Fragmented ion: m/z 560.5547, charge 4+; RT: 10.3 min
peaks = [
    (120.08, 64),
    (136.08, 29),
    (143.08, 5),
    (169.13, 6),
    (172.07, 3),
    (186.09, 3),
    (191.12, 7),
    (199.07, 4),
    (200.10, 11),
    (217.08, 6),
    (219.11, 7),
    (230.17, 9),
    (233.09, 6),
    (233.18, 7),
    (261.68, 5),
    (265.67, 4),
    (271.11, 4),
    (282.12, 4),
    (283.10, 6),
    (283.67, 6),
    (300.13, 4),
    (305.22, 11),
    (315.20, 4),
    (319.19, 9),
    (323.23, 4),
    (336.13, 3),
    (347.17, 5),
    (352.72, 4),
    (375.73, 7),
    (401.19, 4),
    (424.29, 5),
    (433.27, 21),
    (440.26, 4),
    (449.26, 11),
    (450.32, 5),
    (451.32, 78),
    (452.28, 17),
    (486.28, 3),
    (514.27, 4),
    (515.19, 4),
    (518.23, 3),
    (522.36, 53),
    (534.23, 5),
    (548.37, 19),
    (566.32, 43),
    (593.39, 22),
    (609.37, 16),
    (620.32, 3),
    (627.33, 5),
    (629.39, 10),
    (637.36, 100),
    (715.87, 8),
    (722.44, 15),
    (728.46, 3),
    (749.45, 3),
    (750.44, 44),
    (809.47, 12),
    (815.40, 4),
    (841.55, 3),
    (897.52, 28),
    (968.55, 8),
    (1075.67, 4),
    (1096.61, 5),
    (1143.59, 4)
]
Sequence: [TMTpro]-FNALFAQGNYSEAAK[TMTpro]
Estimated probability: 0.99
Alternatives: none
Matched intensity: 75%; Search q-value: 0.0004; From protein: Clathrin heavy chain 1 (CLTC, Q00610); Location: 368-382; Organism: Homo sapiens; Neutral mass: 2238.190 Da
What each peak is: F immonium = 120.08 | Y immonium = 136.08 | internal AA = 143.08 | internal GN = 172.07 | internal NA = 186.09 | internal FA-CO = 191.12 | internal SE-H2O = 199.07 | internal AQ = 200.10 | internal SE = 217.08 | internal FA = 219.11 | y2++ = 261.68 | internal QGN = 300.13 | whole tag = 305.22 | y4-H2O++ = 352.72 | a1 = 424.29 | y1 = 451.32 | b1 = 452.28 | y2 = 522.36 | b2 = 566.32 | y3 = 593.39 | a3 = 609.37 | y9-H2O++ = 627.33 | b3 = 637.36 | y4 = 722.44 | b4 = 750.44 | y5 = 809.47 | b5 = 897.52 | b6 = 968.55 | b7 = 1096.61 | y8 = 1143.59

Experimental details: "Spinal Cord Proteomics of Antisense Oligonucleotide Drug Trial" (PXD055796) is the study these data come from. Biological source: Homo sapiens. The digesting enzyme was trypsin. Mass spectrometer Orbitrap Astral, fragmentation HCD.